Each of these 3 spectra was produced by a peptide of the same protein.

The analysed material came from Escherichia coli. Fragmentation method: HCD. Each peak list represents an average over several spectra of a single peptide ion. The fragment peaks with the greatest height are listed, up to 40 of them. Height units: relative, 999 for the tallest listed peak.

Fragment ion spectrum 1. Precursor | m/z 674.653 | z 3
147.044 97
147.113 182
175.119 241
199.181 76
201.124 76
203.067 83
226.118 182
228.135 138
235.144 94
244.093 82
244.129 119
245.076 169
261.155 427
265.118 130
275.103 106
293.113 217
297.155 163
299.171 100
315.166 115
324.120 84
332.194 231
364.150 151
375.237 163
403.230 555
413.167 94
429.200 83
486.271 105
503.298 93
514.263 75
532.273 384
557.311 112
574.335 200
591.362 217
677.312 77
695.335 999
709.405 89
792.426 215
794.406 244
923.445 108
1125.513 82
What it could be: {"KFVQAY(+31.99)QSDEVYEAANK": "99%"}
Assigned peaks: 147.113 is y1, 203.067 is SD internal, 228.135 is VQ internal, 244.129 is y2-NH3, 245.076 is DE internal, 261.155 is y2, 265.118 is YE-CO internal, 275.103 is YE-H2O internal, 293.113 is YE internal, 299.171 is VQA internal, 315.166 is y3-NH3, 324.120 is Y(+31.99)Q internal, 332.194 is y3, 364.150 is YEA internal, 375.237 is b3, 403.230 is y4, 486.271 is b4-NH3, 503.298 is b4, 514.263 is y5-H2O, 532.273 is y5, 557.311 is b5-NH3, 574.335 is b5, 695.335 is y6, 794.406 is y7, 923.445 is y8, 1125.513 is y10

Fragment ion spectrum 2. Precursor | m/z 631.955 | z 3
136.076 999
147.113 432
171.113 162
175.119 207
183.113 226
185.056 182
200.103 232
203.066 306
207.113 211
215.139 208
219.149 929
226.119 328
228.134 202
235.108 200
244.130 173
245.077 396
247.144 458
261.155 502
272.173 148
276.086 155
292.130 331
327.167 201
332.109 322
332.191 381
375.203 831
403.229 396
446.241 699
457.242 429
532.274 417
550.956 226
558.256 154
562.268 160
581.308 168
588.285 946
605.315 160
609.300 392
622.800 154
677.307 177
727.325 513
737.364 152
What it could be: {"FVQAYQSDEVY(+31.99)EAANK": "99%"}
Assigned peaks: 136.076 is imm Y, 147.113 is y1, 185.056 is SD-H2O internal, 200.103 is QA internal, 203.066 is SD internal, 207.113 is AY-CO internal, 219.149 is a2, 228.134 is VQ internal, 235.108 is AY internal, 244.130 is y2-NH3, 245.077 is DE internal, 247.144 is b2, 261.155 is y2, 292.130 is YQ internal, 332.109 is SDE internal, 332.191 is y3, 375.203 is b3, 403.229 is y4, 446.241 is b4, 532.274 is y5, 581.308 is a5, 609.300 is b5, 727.325 is y6, 737.364 is b6

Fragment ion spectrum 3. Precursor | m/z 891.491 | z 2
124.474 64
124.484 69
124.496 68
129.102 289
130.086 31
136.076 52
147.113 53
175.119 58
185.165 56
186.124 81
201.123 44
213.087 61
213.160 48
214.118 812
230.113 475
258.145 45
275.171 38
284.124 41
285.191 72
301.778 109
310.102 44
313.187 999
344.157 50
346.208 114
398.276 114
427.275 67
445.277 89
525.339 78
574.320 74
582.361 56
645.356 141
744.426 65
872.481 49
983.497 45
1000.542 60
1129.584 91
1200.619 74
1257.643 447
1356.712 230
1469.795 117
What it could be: {"(+57.02)-VGVIVGAEQQVAEVAQK": "99%"}
Assigned peaks: 129.102 is a1, 130.086 is y1-NH3, 147.113 is y1, 185.165 is VI-CO internal, 186.124 is a2, 213.160 is VI internal, 214.118 is b2, 258.145 is y2-NH3, 275.171 is y2, 285.191 is a3, 313.187 is b3, 346.208 is y3, 445.277 is y4, 525.339 is b5, 574.320 is y5, 582.361 is b6, 645.356 is y6, 744.426 is y7, 872.481 is y8, 1000.542 is y9, 1129.584 is y10, 1200.619 is y11, 1257.643 is y12, 1356.712 is y13, 1469.795 is y14

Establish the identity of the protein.
D-methionine-binding lipoprotein MetQ (metQ, P28635).

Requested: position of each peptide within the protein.
VGVIVGAEQQVAEVAQK (35-51), KFVQAYQSDEVYEAANK (245-261), FVQAYQSDEVYEAANK (246-261).

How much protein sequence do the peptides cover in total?
34 of its 271 residues (13%).